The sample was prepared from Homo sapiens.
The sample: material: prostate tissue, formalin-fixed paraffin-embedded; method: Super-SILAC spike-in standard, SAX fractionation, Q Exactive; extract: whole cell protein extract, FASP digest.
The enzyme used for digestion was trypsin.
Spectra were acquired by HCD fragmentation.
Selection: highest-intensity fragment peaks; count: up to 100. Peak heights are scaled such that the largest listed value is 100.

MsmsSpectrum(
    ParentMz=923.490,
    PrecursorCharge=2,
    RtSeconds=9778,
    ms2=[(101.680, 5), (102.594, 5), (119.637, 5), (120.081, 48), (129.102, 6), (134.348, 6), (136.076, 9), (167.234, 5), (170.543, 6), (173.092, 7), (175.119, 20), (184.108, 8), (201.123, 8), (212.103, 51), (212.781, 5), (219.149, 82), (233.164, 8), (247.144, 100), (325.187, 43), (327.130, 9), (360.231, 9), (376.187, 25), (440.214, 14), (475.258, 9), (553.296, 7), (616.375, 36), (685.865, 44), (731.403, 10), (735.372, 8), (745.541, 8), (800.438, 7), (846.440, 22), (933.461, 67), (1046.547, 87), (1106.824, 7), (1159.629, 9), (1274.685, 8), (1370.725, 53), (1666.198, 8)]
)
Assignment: VFLDPNILSDDGTVALR with an M+1 precursor (probable)
Elemental formula: C82H133N21O27
Bonds covered: 9 of 16
Protein: Prolyl endopeptidase (PREP, P48147)
Taxon: Homo sapiens
Measured neutral mass: 1844.965 Da (M+1 peak)
Ions assigned: 175.119 = y1; 616.375 = y6; 731.403 = y7; 933.461 = y9; 1046.547 = y10; 1159.629 = y11; 1370.725 = y13; 685.865 = y13²⁺; 247.144 = b2; 360.231 = b3; 475.258 = b4; 219.149 = a2; 184.108 = int(PN-CO); 201.123 = int(LS); 212.103 = int(PN); 325.187 = int(PNI); 327.130 = int(DPN); 376.187 = int(FLD); 440.214 = int(LDPN); 120.081 = imm F